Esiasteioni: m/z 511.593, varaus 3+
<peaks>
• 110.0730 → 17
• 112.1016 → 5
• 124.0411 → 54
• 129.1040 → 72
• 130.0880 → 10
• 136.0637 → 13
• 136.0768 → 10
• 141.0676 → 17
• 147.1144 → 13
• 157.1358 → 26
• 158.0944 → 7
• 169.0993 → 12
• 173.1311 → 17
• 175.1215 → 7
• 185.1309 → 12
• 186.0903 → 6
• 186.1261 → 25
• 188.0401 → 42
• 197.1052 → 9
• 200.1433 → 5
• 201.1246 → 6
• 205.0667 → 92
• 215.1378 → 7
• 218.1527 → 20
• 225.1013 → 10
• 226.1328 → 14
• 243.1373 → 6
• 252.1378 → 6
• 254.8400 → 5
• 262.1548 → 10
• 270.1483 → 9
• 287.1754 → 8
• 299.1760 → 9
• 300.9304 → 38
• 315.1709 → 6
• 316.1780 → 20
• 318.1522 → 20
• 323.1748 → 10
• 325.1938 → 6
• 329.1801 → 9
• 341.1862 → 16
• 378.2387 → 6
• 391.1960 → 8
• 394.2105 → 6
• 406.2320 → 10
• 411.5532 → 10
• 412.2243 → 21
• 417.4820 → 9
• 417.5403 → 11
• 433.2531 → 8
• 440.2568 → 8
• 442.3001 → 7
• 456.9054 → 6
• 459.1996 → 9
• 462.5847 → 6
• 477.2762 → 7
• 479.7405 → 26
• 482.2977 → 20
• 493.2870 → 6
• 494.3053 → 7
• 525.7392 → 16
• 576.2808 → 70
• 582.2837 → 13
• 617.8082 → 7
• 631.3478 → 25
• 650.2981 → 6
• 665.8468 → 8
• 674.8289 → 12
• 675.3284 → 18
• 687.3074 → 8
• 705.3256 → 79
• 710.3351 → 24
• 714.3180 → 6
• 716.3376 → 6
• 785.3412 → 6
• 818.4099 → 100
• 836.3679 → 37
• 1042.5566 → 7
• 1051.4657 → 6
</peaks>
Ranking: {"LANAIHQAHEDDAK": "90%"}
Calculated monoisotopic mass: 1531.7379 Da; Intensity explained: 22%; Cleavages seen: 9 of 13; Cleavage: one end was not made by the enzyme
What each peak is: 129.1040 y1-H2O, 157.1358 a2, 710.3351 y13 2+, 218.1527 y2, 675.3284 y12 2+ M+1, 110.0730 Imm-H, 525.7392 y9 2+, 147.1144 y1, 582.2837 y10 2+, 185.1309 b2, 674.8289 y12 2+, 130.0880 y1-NH3, 299.1760 b3, 617.8082 y11 2+, 785.3412 y7, 315.1709 y3-H2O, 201.1246 y2-NH3, 714.3180 y6, 200.1433 y2-H2O

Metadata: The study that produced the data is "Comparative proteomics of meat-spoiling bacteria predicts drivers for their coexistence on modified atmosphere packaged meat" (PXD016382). Sample conditions: material: bacterial cells; medium: meat simulation medium; time: exponential growth phase. Digestion of the proteins employed trypsin. Setup: Q Exactive HF-X, HCD.